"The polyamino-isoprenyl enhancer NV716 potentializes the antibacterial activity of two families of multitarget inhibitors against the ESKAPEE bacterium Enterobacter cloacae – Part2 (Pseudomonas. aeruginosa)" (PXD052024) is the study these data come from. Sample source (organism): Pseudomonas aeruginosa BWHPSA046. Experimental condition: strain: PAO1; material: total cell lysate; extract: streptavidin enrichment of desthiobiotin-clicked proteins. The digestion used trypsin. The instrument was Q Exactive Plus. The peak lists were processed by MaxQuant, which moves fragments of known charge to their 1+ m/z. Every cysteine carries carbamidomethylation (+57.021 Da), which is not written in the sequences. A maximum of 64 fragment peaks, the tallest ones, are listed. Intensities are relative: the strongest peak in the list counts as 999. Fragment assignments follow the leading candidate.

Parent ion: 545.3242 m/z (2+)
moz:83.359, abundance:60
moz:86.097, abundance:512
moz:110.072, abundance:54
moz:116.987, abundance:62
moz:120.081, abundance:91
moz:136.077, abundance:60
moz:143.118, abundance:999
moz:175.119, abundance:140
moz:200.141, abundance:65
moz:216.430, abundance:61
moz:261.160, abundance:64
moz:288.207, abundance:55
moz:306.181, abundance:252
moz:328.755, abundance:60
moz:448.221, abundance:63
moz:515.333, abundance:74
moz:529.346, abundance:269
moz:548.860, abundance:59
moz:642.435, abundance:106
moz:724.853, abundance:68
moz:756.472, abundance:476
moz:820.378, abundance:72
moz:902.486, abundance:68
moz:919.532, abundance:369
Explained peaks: 143.118 is a1; 86.097 is imm L/I; 919.532 is y7; 529.346 is y4; 175.119 is y1; 642.435 is y5; 448.221 is b3; 136.077 is imm Y; 288.207 is y2
Interpretation: (+42.01)-KNYLQILR
Est. probability: 0.85
Runners-up: K(+42.01)NYLQILR - 0.05; (+42.01)-KYNLQILR - 0.05
PTMs: acetylation on the N-terminus
Monoisotopic mass: 1088.6342 Da
Precursor error: -0.4 ppm
Cleavages seen: 5 of 7
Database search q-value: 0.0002